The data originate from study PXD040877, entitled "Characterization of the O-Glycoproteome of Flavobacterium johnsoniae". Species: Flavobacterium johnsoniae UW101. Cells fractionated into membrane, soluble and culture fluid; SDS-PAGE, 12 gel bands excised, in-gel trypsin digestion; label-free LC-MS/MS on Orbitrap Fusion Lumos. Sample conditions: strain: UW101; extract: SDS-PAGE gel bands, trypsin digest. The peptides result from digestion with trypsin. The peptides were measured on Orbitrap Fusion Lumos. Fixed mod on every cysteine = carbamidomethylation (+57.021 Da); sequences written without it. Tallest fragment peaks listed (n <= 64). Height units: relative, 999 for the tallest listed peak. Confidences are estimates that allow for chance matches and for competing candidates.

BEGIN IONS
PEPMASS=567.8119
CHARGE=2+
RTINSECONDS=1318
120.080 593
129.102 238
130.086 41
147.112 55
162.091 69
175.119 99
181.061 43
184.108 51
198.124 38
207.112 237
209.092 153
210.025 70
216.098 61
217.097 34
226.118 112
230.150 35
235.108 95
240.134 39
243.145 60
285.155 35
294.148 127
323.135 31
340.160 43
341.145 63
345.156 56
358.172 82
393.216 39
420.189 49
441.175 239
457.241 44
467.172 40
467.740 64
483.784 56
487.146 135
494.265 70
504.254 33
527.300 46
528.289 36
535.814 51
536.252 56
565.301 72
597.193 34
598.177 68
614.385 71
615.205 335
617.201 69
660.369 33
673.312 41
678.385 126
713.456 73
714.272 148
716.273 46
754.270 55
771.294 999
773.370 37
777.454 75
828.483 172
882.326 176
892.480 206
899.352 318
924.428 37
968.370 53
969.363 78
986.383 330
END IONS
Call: NKDVLATVM(+15.99)K
How sure: 99%
Mods: oxidation on M9
Formula: C48H87N13O16S
Theoretical neutral mass: 1133.6114 Da
Precursor mass error: -1.9 ppm
Cleavages seen: 8 of 9
Neutral mass: 1133.609 Da
Residues the ladder does not order: N1-K2
Marked peaks: [(129.102, "y1-H2O"), (130.086, "y1-NH3"), (147.112, "y1"), (226.118, "b2-NH3"), (230.150, "y2-CH4SO"), (243.145, "b2"), (294.148, "y2"), (340.160, "b3-H2O"), (341.145, "b3-NH3"), (358.172, "b3"), (393.216, "y3"), (457.241, "b4"), (494.265, "y4"), (535.814, "parent-CH4SO^2+"), (565.301, "y5"), (614.385, "y6-CH4SO"), (660.369, "y6-H2O"), (678.385, "y6"), (713.456, "y7-CH4SO"), (777.454, "y7"), (828.483, "y8-CH4SO"), (892.480, "y8")]